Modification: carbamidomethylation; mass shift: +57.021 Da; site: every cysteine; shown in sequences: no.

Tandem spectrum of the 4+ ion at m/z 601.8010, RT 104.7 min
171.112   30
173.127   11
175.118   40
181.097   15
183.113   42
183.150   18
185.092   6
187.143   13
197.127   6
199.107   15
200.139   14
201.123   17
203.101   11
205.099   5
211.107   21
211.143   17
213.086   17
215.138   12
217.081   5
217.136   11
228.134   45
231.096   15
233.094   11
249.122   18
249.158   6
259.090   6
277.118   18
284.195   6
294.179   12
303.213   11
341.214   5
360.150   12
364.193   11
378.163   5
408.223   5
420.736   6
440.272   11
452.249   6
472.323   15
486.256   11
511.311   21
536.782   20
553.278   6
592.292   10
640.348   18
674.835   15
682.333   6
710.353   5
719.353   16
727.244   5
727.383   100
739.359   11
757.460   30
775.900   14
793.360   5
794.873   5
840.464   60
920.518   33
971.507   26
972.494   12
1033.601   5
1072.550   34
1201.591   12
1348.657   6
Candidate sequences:
* LNPTLGTTEEFETMISEAHKR (99%)
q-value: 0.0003
Ions assigned:
mz,ion
175.118,y1
303.213,y2
440.272,y3
511.311,y4
640.348,y5
727.383,y6
364.193,y6²⁺
840.464,y7
420.736,y7²⁺
971.507,y8
486.256,y8²⁺
1072.550,y9
536.782,y9²⁺
1201.591,y10
1348.657,y11
674.835,y11²⁺
739.359,y12²⁺
228.134,b2
710.353,y6-NH3
592.292,y10-H2O²⁺
794.873,y13-H2O²⁺
211.107,b2-NH3
408.223,b4-H2O
200.139,a2
171.112,int LG
173.127,int IS-CO
181.097,int PT-H2O
183.113,int IS-H2O
185.092,int TT-H2O
187.143,int TL-CO
197.127,int TL-H2O
199.107,int PT
201.123,int IS
203.101,int TT
205.099,int TM-CO
213.086,int TE-H2O
215.138,int TL
217.081,int SE
231.096,int TE
233.094,int TM
249.122,int EF-CO
259.090,int EE
277.118,int EF
378.163,int FET

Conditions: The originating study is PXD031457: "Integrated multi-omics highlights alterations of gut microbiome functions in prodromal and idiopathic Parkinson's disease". The sample: organism: human gut metagenome; material: feces. The sample was digested using trypsin. The measurements were made on Q Exactive HF.